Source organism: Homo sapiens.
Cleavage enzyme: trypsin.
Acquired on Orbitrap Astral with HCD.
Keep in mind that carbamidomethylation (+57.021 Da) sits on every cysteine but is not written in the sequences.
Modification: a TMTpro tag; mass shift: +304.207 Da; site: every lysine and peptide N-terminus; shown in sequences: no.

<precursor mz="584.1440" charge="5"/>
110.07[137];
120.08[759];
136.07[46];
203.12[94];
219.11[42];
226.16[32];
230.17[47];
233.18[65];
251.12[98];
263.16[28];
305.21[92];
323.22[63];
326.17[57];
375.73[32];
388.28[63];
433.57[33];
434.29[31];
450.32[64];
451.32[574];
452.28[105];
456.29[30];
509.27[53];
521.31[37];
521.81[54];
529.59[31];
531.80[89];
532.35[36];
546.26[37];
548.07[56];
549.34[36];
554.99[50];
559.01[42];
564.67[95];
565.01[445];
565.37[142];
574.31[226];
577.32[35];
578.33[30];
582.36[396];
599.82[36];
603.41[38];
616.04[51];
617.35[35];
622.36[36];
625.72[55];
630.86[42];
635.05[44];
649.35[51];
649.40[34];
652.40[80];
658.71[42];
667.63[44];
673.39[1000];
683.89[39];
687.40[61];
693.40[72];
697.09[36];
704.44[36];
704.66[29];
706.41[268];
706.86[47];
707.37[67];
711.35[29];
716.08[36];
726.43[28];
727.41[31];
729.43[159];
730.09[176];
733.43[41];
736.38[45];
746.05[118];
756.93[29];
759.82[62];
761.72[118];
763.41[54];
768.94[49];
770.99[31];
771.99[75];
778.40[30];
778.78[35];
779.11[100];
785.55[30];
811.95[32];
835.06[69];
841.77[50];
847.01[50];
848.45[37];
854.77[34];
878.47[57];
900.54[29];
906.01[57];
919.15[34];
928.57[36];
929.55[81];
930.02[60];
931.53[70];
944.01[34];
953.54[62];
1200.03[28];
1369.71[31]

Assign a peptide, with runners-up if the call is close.
FISPFGHGLKPLDVAFMK
Certainty: 99%

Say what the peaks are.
{"imm(H)": 110.07, "imm(F)": 120.08, "AF internal": 219.11, "y1(2+)": 226.16, "intact tag": 305.21, "PLD internal": 326.17, "y1-NH3": 434.29, "y1": 451.32, "b1": 452.28, "b10(3+)": 565.01, "b2": 565.37, "b8(2+)": 574.31, "y2": 582.36, "GLK internal": 603.41, "b9(2+)": 630.86, "b12(3+)": 635.05, "b3": 652.40, "b13(3+)": 673.39, "b14(3+)": 706.41, "y3": 729.43, "b15(3+)": 730.09, "b16(3+)": 779.11, "b10(2+)": 847.01, "b6": 953.54}